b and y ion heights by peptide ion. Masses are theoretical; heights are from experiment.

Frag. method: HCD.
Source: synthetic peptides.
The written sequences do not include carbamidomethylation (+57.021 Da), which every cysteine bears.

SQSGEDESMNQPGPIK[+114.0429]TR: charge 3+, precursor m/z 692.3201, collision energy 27
175.1190:20 = y1
216.0979:310 = b2
276.1666:60 = y2
303.1299:50 = b3
364.7243:70 = y5^2+
441.7614:390 = y7^2+
489.1940:20 = b5
505.7907:10 = y8^2+
518.3045:70 = y3
562.8122:20 = y9^2+
604.2209:20 = b6
728.4413:160 = y5
733.2635:30 = b7
736.3698:10 = y12^2+
785.4628:150 = y6
793.8832:30 = y13^2+
820.2955:30 = b8
882.5156:999 = y7
886.9152:60 = y15^2+
930.4313:270 = y16^2+
951.3360:30 = b9
1010.5742:60 = y8
1065.3789:30 = b10
1124.6171:60 = y9
1193.4375:30 = b11
1255.6576:20 = y10

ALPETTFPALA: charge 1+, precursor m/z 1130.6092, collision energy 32
185.1284:80 = b2
203.1390:210 = y2
274.1761:50 = y3
282.1812:519 = b3
371.2289:999 = y4
512.2715:120 = b5
518.2973:380 = y5
613.3192:140 = b6
760.3876:130 = b7
857.4404:80 = b8
928.4775:50 = b9
946.4880:80 = y9

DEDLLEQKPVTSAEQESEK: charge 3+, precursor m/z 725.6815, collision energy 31
147.1128:70 = y1
245.0768:460 = b2
276.1554:30 = y2
360.1038:999 = b3
363.1874:120 = y3
473.1878:250 = b4
492.2300:80 = y4
586.2719:70 = b5
602.7882:60 = y11^2+
620.2886:130 = y5
666.8357:160 = y12^2+
715.3145:50 = b6
730.8650:30 = y13^2+
749.3312:170 = y6
795.3863:120 = y14^2+
820.3683:180 = y7
842.4072:40 = b15^2+
851.9283:240 = y15^2+
907.4003:240 = y8
965.9838:140 = y17^2+
1008.4480:330 = y9
1068.5208:30 = b9
1107.5165:80 = y10
1204.5692:929 = y11
1332.6642:60 = y12

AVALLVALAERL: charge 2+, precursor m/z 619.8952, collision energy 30
132.1019:180 = y1
171.1128:410 = b2
242.1499:819 = b3
288.2030:240 = y2
355.2340:599 = b4
417.2456:80 = y3
468.3181:370 = b5
488.2827:350 = y4
567.3865:230 = b6
601.3668:390 = y5
638.4236:250 = b7
672.4039:939 = y6
771.4723:999 = y7
884.5564:719 = y8
997.6404:180 = y9
1068.6776:290 = y10

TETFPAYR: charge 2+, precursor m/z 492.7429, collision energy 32
175.1190:110 = y1
231.0975:450 = b2
253.6397:160 = y4^2+
327.1739:20 = y5^2+
332.1452:130 = b3
338.1823:30 = y2
409.2194:60 = y3
506.2722:999 = y4
653.3406:300 = y5
754.3882:969 = y6
883.4308:40 = y7

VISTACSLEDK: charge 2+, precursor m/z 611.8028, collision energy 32
147.1128:30 = y1
213.1598:380 = b2
262.1397:80 = y2
300.1918:50 = b3
391.1823:90 = y3
411.6867:10 = y7^2+
462.2106:10 = y8^2+
504.2664:70 = y4
591.2985:120 = y5
751.3291:170 = y6
822.3662:190 = y7
923.4139:140 = y8
1010.4459:999 = y9
1123.5299:50 = y10

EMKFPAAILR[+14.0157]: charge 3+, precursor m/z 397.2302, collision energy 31
189.1346:420 = y1
208.1550:30 = y3^2+
302.2187:689 = y2
327.7185:50 = y6^2+
389.1853:40 = b3
415.3027:549 = y3
486.3398:999 = y4
536.2537:200 = b4
557.3770:270 = y5
654.4297:110 = y6
775.3807:20 = b7
801.4981:30 = y7

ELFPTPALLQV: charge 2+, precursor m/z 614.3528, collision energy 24
118.0863:120 = y1
243.1339:460 = b2
246.1448:579 = y2
359.2289:200 = y3
390.2024:260 = b3
472.3130:50 = y4
588.3028:120 = b5
640.4028:330 = y6
741.4505:100 = y7
756.3926:230 = b7
838.5033:629 = y8
869.4767:999 = b8
982.5608:569 = b9
985.5717:140 = y9
1110.6194:150 = b10

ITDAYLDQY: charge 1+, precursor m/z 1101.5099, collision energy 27
215.1390:20 = b2
310.1397:160 = y2
330.1660:160 = b3
401.2031:380 = b4
425.1667:100 = y3
538.2507:170 = y4
564.2664:999 = b5
677.3505:420 = b6
701.3141:180 = y5
772.3512:50 = y6
792.3774:430 = b7
887.3781:20 = y7
920.4360:340 = b8
988.4258:20 = y8